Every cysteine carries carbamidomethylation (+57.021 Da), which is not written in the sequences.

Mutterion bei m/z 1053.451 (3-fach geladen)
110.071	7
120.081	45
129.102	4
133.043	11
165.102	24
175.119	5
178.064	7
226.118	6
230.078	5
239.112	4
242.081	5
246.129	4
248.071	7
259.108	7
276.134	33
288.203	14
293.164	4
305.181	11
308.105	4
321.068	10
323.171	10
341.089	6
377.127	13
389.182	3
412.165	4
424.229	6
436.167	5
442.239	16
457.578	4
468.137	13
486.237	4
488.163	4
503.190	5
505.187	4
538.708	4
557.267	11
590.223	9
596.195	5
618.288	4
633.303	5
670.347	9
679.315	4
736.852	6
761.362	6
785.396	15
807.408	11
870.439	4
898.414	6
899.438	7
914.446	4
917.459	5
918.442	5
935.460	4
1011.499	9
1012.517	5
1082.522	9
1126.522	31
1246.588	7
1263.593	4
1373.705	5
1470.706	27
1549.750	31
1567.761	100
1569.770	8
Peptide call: FQCCFCSCINDVPPQYFQHLDHTGK
Confidence: very strong, 99%
Modifications: only the fixed ones; Matched intensity: 64%; Cleavages seen: 11 of 24; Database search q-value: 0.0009; Order taken from the database: F1-Q2, F5-V12, P14-F17, T23-K25
Labelled peaks: 1567.761 y(13) | 120.081 immonium F | 276.134 b(2) | 1549.750 y(13)-H2O | 1470.706 y(12) | 442.239 y(4) | 468.137 internal-CCF | 305.181 y(3) | 807.408 y(7) | 133.043 immonium C(cam) | 557.267 y(5) | 321.068 internal-CC | 323.171 internal-PPQ | 670.347 y(6) | 248.071 internal-CS | 259.108 b(2)-NH3 | 110.071 immonium H | 424.229 y(4)-H2O | 761.362 internal-PPQYFQ | 226.118 internal-PQ | 436.167 b(3) | 918.442 y(8)-NH3 | 633.303 internal-PPQYF | 596.195 b(4) | 917.459 y(8)-H2O | 503.190 internal-CIND | 230.078 internal-ND | 935.460 y(8) | 239.112 internal-HT | 129.102 y(1)-H2O | 308.105 internal-CF | 389.182 internal-PQY

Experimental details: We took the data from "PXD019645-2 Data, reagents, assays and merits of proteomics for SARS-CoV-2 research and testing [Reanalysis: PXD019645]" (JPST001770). The peptides result from digestion with trypsin. Acquired on Orbitrap Fusion Lumos.